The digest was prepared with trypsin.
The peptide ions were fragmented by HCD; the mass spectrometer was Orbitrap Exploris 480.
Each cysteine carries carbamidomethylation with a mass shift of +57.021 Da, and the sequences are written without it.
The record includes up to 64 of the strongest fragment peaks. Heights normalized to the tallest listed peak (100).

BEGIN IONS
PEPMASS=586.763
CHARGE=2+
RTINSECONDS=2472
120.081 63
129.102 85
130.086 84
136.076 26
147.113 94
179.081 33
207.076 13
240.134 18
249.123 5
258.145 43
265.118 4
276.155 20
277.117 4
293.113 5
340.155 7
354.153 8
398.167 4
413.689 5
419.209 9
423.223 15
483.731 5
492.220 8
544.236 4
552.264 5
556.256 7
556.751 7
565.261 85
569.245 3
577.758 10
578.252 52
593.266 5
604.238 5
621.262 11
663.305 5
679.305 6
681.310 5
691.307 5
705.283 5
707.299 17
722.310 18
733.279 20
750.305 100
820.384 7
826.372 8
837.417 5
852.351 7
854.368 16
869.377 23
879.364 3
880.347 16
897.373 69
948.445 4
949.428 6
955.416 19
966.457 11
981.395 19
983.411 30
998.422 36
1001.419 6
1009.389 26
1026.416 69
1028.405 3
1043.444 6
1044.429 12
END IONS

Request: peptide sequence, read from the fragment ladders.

The neutral mass calculated from the precursor m/z 586.763 and charge 2+ is 1171.511 Da.

Start at 19.018 (water plus a proton) and follow the y series from the C-terminus:
y1 147.113: +128.095 = K
y2 276.155: +129.042 = E
y3 423.223: +147.068 = F
y4 552.264: +129.041 = E
y5 681.310: +129.046 = E
y6 837.417: +156.107 = R
y7 966.457: +129.040 = E
From the last y ion to the whole peptide (MH+): 206.06 = Y with the terminal +43.01

b fragments, read from the N-terminus, starting with one proton (1.007):
b1 207.076: +206.069 = Y with the terminal +43.01
b3 492.220: +285.144 = a gap (could be E + R, or V + W, in either order)
b4 621.262: +129.042 = E
b5 750.305: +129.043 = E
b6 897.373: +147.068 = F
b7 1026.416: +129.043 = E
From the final b ion to the full peptide (MH+, water subtracted): 128.09 = K

Record: peptide [Carbamyl]-YEREEFEK, matched; mass 1171.515 Da, calculated.

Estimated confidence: very likely, 90%
Annotation: 120.081 imm. F, 129.102 y1-H2O, 130.086 y1-NH3, 136.076 imm. Y, 147.113 y1, 179.081 a1, 207.076 b1, 249.123 int(EF-CO), 258.145 y2-H2O, 276.155 y2, 277.117 int(EF), 419.209 y6++, 423.223 y3, 483.731 y7++, 492.220 b3, 544.236 int(EREE), 552.264 y4, 577.758 parent-H2O++, 578.252 parent-NH3++, 593.266 a4, 604.238 b4-NH3, 621.262 b4, 663.305 y5-H2O, 681.310 y5, 722.310 a5, 733.279 b5-NH3, 750.305 b5, 820.384 y6-NH3, 837.417 y6, 869.377 a6, 879.364 b6-H2O, 880.347 b6-NH3, 897.373 b6, 948.445 y7-H2O, 949.428 y7-NH3, 966.457 y7, 998.422 a7, 1009.389 b7-NH3, 1026.416 b7